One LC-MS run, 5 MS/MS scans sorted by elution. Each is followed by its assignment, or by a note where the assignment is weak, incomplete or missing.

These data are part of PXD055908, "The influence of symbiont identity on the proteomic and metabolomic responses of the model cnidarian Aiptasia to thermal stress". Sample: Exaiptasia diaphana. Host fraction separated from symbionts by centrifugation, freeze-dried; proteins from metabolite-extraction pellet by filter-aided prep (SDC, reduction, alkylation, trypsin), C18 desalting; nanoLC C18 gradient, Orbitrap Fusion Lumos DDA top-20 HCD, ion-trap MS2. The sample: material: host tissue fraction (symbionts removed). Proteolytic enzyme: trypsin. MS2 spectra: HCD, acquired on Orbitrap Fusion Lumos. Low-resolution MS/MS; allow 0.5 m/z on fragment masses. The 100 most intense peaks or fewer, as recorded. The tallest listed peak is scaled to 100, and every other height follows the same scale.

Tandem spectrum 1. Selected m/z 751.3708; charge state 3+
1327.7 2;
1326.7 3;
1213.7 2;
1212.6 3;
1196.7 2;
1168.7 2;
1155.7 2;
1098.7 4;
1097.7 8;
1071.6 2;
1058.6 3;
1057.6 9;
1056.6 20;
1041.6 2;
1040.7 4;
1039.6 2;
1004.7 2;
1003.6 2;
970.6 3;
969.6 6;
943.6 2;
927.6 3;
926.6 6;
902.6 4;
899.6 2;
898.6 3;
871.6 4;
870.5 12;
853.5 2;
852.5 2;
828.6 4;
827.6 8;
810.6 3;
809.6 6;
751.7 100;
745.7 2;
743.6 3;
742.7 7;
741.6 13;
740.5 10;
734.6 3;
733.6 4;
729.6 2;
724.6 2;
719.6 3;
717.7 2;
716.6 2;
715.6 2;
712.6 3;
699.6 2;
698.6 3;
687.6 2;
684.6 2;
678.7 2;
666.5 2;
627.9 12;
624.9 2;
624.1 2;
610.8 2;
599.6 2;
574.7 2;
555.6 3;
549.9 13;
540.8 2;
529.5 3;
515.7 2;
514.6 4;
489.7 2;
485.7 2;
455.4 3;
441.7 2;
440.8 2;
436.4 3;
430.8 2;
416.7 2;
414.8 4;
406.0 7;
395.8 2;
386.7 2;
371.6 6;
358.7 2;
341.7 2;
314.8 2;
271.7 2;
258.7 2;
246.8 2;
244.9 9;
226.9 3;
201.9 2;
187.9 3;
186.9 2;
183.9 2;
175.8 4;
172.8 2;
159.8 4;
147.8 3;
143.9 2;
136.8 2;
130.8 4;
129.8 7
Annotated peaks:
m/z 1056.6: y9
m/z 741.6: y6
m/z 870.5: y7
m/z 740.5: b6
m/z 1057.6: y9 13C
m/z 1097.7: b10
m/z 827.6: b7
m/z 742.7: y6 13C
m/z 809.6: b7-H2O
m/z 969.6: y8
m/z 926.6: b8
m/z 1098.7: b10 13C
m/z 871.6: y7 13C
m/z 828.6: b7 13C
m/z 1040.7: b9
m/z 1212.6: y11
m/z 1326.7: y12
m/z 970.6: y8 13C
m/z 927.6: b8 13C
m/z 1155.7: y10
m/z 853.5: y7-NH3
m/z 1213.7: y11 13C
m/z 745.7: p-H2O+++
m/z 1196.7: b11
m/z 1327.7: y12 13C
m/z 852.5: y7-H2O
m/z 1041.6: b9 13C
Peptide call: [+57.0215]-RGDQLLSVNGVSVEGENHER, probability 0.50 or RGD[+57.0215]QLLSVNGVSVEGENHER, probability 0.10

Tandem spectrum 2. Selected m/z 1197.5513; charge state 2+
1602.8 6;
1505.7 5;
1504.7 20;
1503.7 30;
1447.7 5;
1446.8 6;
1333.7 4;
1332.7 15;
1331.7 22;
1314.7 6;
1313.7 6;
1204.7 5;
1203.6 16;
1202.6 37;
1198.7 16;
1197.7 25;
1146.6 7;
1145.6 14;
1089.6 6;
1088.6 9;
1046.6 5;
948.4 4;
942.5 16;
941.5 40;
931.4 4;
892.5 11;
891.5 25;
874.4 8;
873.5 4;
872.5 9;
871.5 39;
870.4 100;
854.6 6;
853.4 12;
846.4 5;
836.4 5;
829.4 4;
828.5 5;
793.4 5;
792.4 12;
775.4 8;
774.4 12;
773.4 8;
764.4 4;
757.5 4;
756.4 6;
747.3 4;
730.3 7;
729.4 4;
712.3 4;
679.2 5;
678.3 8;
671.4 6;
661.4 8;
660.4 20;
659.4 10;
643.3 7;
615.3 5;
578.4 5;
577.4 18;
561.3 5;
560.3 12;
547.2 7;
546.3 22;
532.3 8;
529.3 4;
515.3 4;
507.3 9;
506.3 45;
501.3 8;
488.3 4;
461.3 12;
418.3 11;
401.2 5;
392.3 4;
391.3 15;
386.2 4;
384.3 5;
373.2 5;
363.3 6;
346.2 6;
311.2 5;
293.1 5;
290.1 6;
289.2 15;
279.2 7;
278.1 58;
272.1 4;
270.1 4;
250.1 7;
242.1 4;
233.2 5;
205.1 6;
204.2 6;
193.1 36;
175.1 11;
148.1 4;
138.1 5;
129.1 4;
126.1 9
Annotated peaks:
m/z 870.4: y7
m/z 278.1: b2
m/z 506.3: b4
m/z 941.5: y8
m/z 871.5: y7 13C
m/z 1202.6: y11
m/z 193.1: a1
m/z 1503.7: y14
m/z 891.5: b8
m/z 1331.7: y12
m/z 546.3: y4
m/z 1504.7: y14 13C
m/z 660.4: b6-H2O
m/z 577.4: b5
m/z 942.5: y8 13C
m/z 1203.6: y11 13C
m/z 289.2: y2
m/z 391.3: b3
m/z 1332.7: y12 13C
m/z 1145.6: y10
m/z 853.4: y7-NH3
m/z 774.4: b7-H2O
m/z 560.3: b5-NH3
m/z 792.4: b7
m/z 418.3: y3
m/z 892.5: b8 13C
m/z 175.1: y1
m/z 659.4: y5
m/z 507.3: b4 13C
m/z 1088.6: y9
m/z 661.4: b6-H2O 13C
m/z 678.3: b6
m/z 773.4: y6
m/z 874.4: b8-NH3
m/z 1146.6: y10 13C
m/z 250.1: a2
m/z 547.2: y4 13C
m/z 756.4: y6-NH3
m/z 363.3: a3
m/z 1313.7: y12-H2O
m/z 1602.8: y15
m/z 1446.8: y13
m/z 854.6: y7-NH3 13C
m/z 1089.6: y9 13C
m/z 578.4: b5 13C
m/z 1046.6: b10-NH3
m/z 401.2: y3-NH3
m/z 793.4: b7 13C
m/z 1447.7: y13 13C
m/z 373.2: b3-H2O
m/z 561.3: b5-NH3 13C
m/z 529.3: y4-NH3
m/z 272.1: y2-NH3
m/z 392.3: b3 13C
m/z 948.4: b9
m/z 931.4: b9-NH3
m/z 764.4: a7
m/z 488.3: b4-H2O
Peptide call: [+57.0215]-YGIDATNVGDEGGFAPNIQENR, probability 0.65

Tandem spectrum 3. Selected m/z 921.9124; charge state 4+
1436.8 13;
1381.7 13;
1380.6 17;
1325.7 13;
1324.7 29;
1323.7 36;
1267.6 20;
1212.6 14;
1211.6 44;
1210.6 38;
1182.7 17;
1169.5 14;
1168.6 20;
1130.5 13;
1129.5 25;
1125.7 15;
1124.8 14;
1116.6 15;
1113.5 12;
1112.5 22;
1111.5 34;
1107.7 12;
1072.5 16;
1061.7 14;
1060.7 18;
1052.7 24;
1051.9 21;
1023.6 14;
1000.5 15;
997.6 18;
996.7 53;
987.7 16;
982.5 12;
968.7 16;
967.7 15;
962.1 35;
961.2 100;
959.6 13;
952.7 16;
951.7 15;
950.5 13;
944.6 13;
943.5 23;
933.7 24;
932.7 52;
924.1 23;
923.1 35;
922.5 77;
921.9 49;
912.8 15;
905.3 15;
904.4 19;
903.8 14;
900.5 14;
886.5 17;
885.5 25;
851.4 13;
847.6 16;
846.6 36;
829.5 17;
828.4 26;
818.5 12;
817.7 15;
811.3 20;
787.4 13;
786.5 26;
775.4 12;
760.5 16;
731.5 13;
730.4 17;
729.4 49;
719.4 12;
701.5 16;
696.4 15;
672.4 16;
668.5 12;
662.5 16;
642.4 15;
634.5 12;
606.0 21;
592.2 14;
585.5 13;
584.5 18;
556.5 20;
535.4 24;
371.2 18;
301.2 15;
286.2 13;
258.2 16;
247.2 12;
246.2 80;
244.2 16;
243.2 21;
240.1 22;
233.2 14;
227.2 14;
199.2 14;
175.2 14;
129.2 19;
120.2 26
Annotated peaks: nothing assigned
Peptide call: none found

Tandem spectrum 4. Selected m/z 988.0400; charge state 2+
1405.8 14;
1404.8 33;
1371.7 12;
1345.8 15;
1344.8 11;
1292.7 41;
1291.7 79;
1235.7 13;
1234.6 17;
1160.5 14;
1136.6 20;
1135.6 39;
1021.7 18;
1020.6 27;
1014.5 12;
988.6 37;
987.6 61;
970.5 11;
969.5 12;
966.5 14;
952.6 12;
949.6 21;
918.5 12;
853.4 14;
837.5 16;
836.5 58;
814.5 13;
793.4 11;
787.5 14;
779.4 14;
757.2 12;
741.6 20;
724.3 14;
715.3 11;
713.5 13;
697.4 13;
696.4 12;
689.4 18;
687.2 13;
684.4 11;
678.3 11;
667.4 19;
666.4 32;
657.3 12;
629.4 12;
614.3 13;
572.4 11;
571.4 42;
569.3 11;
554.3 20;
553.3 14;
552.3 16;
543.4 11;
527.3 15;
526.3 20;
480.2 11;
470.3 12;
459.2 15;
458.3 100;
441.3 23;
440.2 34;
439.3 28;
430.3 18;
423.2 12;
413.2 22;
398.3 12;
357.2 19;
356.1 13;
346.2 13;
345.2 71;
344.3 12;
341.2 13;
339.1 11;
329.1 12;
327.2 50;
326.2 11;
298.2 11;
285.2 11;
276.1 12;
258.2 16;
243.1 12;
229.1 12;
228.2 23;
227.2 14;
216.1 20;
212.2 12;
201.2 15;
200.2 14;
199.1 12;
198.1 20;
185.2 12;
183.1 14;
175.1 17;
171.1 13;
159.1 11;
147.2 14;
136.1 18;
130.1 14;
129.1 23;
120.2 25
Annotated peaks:
m/z 458.3: b4
m/z 1291.7: y12
m/z 345.2: b3
m/z 836.5: y7
m/z 327.2: b3-H2O
m/z 571.4: b5
m/z 1292.7: y12 13C
m/z 1135.6: y10
m/z 440.2: b4-H2O
m/z 1404.8: y13
m/z 666.4: y5
m/z 439.3: y3
m/z 1020.6: y9
m/z 949.6: y8
m/z 216.1: b2
m/z 1136.6: y10 13C
m/z 198.1: b2-H2O
m/z 430.3: a4
m/z 136.1: immonium Y
m/z 1021.7: y9 13C
m/z 1234.6: y11
m/z 258.2: y2-H2O
m/z 837.5: y7 13C
m/z 552.3: y4
m/z 459.2: b4 13C
m/z 147.2: y1
m/z 779.4: y6
m/z 713.5: a7
m/z 1235.7: y11 13C
m/z 276.1: y2
m/z 543.4: a5
m/z 572.4: b5 13C
m/z 684.4: b6
Peptide call: [+57.0215]-GTELLLGVDALGLNIYEK, probability 0.70

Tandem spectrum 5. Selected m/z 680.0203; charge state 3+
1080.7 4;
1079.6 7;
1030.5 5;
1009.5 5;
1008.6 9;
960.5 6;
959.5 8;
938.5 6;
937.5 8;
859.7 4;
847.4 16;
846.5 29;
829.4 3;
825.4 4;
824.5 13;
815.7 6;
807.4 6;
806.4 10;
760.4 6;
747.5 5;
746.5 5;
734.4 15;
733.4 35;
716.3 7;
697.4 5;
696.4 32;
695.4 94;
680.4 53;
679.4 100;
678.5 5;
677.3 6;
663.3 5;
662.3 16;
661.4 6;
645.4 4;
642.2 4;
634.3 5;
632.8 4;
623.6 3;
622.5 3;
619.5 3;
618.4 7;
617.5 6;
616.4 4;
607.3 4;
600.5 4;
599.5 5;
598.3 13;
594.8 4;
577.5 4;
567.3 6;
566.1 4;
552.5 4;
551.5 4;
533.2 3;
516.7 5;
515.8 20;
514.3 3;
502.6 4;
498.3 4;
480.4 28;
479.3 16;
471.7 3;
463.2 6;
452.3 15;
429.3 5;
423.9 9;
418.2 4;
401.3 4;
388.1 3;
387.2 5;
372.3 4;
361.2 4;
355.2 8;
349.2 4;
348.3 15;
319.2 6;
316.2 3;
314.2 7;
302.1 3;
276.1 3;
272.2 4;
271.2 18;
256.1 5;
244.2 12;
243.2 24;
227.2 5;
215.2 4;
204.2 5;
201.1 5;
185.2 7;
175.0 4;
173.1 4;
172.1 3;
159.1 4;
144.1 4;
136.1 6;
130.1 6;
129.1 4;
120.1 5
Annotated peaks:
m/z 695.4: y6
m/z 733.4: b6
m/z 696.4: y6 13C
m/z 846.5: b7
m/z 480.4: b8++
m/z 243.2: a2
m/z 515.8: b9++
m/z 271.2: b2
m/z 847.4: b7 13C
m/z 662.3: b5
m/z 734.4: b6 13C
m/z 348.3: y6++
m/z 598.3: y5
m/z 824.5: y7
m/z 244.2: y2
m/z 806.4: y7-H2O
m/z 1008.6: y9
m/z 423.9: b7++
m/z 355.2: y3-NH3
m/z 959.5: b8
m/z 937.5: y8
m/z 1079.6: y10
m/z 716.3: b6-NH3
m/z 960.5: b8 13C
m/z 807.4: y7-H2O 13C
m/z 130.1: y1-NH3
m/z 1009.5: y9 13C
m/z 599.5: y5 13C
m/z 663.3: b5 13C
m/z 1030.5: b9
m/z 120.1: immonium F
m/z 227.2: y2-NH3
m/z 825.4: y7 13C
m/z 1080.7: y10 13C
m/z 418.2: b3
m/z 144.1: a1
m/z 372.3: y3
m/z 533.2: b4
m/z 172.1: b1
m/z 829.4: b7-NH3
Peptide call: [+57.0215]-NVFDEAILAALEPPEQPK, probability 0.85
PTMs: carbamidomethylation on the N-terminus | Intensity explained: 54% | Backbone bonds with an ion: 15 of 17